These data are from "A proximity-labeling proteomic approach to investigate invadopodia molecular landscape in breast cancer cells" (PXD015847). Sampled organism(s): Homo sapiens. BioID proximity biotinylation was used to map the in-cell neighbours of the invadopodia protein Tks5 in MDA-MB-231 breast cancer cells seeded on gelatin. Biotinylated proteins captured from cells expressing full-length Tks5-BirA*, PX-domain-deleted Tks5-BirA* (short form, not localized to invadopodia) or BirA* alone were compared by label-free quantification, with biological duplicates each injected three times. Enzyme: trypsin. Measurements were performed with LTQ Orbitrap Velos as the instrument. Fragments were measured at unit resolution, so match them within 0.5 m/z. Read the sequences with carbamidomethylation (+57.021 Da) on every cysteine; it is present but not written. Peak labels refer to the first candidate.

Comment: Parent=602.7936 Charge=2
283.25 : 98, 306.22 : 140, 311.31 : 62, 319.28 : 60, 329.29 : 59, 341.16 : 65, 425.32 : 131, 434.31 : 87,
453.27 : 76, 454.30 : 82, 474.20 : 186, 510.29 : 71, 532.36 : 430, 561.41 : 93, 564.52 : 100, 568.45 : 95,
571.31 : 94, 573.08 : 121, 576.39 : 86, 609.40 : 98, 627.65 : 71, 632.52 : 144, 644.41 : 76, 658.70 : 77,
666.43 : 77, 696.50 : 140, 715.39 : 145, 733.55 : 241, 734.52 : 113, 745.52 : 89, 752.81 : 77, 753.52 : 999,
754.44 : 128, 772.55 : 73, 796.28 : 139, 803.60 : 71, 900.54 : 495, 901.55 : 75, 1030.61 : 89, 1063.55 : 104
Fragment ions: 341.16 = b3-H2O, 454.30 = b4-H2O, 561.41 = y5, 632.52 = y6, 644.41 = b6, 733.55 = y7, 734.52 = y7 isotope, 745.52 = b7, 900.54 = b9-NH3, 901.55 = b9-NH3 isotope, 1030.61 = b10
Leading candidate: (+27.99)-NESLTATDGLR 0.75; else NES(+27.99)LTATDGLR 0.10
The doubt is over which residue is modified.
Protein's organism: Homo sapiens